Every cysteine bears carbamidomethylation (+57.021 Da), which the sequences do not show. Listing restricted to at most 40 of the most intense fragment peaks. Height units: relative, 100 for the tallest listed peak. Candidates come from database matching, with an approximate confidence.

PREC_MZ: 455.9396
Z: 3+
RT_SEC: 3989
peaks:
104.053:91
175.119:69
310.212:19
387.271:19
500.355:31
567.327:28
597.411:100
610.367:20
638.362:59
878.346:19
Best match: ERIPAAMPLVLR (99%)
Formula: C61H108N18O15S
Error: +0.5 ppm
Matched intensity: 96%
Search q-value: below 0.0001
Measured neutral mass: 1364.797 Da
Fragment matches:
- y1, 175.119
- y3, 387.271
- y4, 500.355
- y5, 597.411
- b5, 567.327
- b6, 638.362
- y11-NH3(2+), 610.367
- PLV internal, 310.212
- Imm-M, 104.053

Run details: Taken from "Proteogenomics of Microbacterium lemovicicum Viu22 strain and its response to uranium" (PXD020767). Origin (species): Microbacterium sp. LEw-1055. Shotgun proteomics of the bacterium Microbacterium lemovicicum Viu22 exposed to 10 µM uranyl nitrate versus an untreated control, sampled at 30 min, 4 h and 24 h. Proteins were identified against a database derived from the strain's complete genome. The digest was prepared with trypsin. The mass spectrometer was Q Exactive HF.